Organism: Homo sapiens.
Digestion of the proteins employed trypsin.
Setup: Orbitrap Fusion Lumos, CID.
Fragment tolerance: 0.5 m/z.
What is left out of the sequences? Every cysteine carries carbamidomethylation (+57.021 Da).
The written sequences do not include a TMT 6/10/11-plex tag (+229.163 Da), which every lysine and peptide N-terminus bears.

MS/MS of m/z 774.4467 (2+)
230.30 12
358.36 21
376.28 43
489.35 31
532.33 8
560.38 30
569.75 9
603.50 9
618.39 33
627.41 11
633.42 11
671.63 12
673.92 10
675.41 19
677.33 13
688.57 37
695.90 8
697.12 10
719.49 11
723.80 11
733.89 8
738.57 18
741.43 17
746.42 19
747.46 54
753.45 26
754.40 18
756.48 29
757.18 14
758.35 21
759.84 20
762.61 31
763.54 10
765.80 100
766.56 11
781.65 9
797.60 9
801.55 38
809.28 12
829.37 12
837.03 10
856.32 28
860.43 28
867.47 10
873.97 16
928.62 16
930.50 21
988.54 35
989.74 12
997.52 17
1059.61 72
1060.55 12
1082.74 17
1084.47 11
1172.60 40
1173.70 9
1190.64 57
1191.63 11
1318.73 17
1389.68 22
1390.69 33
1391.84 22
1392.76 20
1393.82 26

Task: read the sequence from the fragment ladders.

The precursor has m/z 774.4467 and charge 2+, which gives a neutral mass of 1546.879 Da.

y ions in order from the C-terminus, measured from water plus a proton (19.018):
y1 376.28: +357.26 = K(+229.16)
y2 489.35: +113.07 = L/I
y3 560.38: +71.03 = A
y4 688.57: +128.19 = Q
y5 801.55: +112.98 = L/I
y6 930.50: +128.95 = E
y7 1059.61: +129.11 = E
y8 1190.64: +131.03 = M
Taking the last y ion from MH+ leaves 357.25 = Q with the terminal +229.16

With a proton (1.007) as the starting point, the b ladder from the N-terminus reads:
b ion 618.39: +617.38 = an unresolved gap
b ion 747.46: +129.07 = E
b ion 860.43: +112.97 = L/I
b ion 988.54: +128.11 = Q
b ion 1172.60: +184.06 = a mass that would fit A + L/I, or P + S
How far from the last b ion to MH+ minus water? 357.28 = K(+229.16)

Peptide matched to the spectrum: QMEELQALK, computed mass 1546.879 Da. Caveat: nothing in these steps tells L from I.

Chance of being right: 0.99
Annotated peaks:
| m/z | ion |
|---|---|
| 358.36 | b_1 or y_1-H2O |
| 376.28 | y_1 |
| 489.35 | y_2 |
| 560.38 | y_3 |
| 618.39 | b_3 |
| 688.57 | y_4 |
| 747.46 | b_4 |
| 765.80 | precursor-H2O++ |
| 801.55 | y_5 |
| 860.43 | b_5 |
| 930.50 | y_6 |
| 988.54 | b_6 |
| 989.74 | b_6 isotope |
| 1059.61 | y_7 |
| 1060.55 | y_7 isotope |
| 1172.60 | b_8 |
| 1173.70 | b_8 isotope |
| 1190.64 | y_8 |
| 1191.63 | y_8 isotope |